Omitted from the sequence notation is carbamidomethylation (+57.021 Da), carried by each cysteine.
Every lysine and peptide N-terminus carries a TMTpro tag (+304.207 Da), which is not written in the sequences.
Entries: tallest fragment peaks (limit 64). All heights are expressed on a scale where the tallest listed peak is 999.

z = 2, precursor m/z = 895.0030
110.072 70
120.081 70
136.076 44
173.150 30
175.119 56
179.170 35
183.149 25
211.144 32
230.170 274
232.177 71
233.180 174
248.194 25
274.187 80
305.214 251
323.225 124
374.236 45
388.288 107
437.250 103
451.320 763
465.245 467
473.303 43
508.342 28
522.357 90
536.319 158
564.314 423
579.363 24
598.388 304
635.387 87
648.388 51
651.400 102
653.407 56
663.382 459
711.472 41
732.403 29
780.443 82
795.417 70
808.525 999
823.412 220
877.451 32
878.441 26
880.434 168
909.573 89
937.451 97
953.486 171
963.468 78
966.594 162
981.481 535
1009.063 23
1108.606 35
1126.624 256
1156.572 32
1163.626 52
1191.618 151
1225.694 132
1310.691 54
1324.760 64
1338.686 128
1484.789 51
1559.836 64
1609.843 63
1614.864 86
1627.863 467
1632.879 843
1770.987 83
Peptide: CVVCGTPLFK - 0.99
Chemical formula: C68[13C]14H135N15[15N]4O20S2 | Bond coverage: 9 of 9 | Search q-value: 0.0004 | Protein's organism: Python bivittatus | Observed mass: 1787.991 Da
Peak identities: 120.081 is immonium F, 183.149 is int. PL-CO, 211.144 is int. PL, 305.214 is cleaved tag, 437.250 is a1+, 451.320 is y1+, 465.245 is b1+, 536.319 is a2+, 564.314 is b2+, 598.388 is y2+, 635.387 is a3+, 663.382 is b3+, 711.472 is y3+, 795.417 is a4+, 808.525 is y4+, 823.412 is b4+, 880.434 is b5+, 909.573 is y5+, 953.486 is a6+, 963.468 is b6-H2O+, 966.594 is y6+, 981.481 is b6+, 1108.606 is y7-H2O+, 1126.624 is y7+, 1163.626 is a8+, 1191.618 is b8+, 1225.694 is y8+, 1310.691 is a9+, 1324.760 is y9+, 1338.686 is b9+

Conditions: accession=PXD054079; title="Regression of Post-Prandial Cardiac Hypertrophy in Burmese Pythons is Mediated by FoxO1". Source organism: Python bivittatus. Sample details: material: heart ventricle tissue; mixed: pooled feeding timepoints (TMT multiplex). Protease used: trypsin. Recorded on Q Exactive HF-X. The peak lists were processed by MaxQuant, which moves fragments of known charge to their 1+ m/z.